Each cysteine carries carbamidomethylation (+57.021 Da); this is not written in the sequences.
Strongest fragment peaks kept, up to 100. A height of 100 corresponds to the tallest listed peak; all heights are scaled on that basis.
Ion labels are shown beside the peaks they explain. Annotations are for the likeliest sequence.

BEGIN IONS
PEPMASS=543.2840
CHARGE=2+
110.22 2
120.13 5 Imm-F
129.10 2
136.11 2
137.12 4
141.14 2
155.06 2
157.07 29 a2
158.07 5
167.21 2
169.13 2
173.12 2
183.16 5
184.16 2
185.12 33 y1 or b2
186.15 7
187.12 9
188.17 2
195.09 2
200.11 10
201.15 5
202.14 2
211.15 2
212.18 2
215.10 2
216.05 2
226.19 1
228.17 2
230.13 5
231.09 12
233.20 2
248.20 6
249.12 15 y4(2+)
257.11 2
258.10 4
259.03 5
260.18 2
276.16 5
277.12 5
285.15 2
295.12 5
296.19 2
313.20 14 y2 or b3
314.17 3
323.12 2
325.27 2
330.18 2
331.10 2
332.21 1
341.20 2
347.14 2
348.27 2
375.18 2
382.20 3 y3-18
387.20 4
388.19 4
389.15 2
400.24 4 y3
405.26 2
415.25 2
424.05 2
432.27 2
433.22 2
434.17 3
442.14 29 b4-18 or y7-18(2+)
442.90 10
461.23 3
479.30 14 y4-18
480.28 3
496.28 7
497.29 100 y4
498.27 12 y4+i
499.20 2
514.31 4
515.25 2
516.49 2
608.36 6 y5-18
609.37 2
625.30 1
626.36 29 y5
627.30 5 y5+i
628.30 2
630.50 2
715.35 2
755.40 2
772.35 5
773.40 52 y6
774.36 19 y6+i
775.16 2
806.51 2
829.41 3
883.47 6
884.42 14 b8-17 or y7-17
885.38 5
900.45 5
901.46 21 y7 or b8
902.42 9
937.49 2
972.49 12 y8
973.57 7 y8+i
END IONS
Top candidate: LAQFEPSQR[+10.0083]
Certainty: 0.99
Chemical formula: C41[13C]6H74N10[15N]4O15
Mass error: -0.6 ppm
Matched intensity: 62%
Backbone bonds with an ion: 5 of 8
Protein match: ATP-dependent RNA helicase A (DHX9, Q08211)
Organism: Homo sapiens
Observed mass: 1084.553 Da

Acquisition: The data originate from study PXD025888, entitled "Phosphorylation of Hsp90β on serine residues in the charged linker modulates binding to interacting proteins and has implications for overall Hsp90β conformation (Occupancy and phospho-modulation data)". The sample was sourced from Homo sapiens. What were the spectra measured on? Orbitrap Fusion. Fragment masses are of low resolution, good to about 0.5 m/z.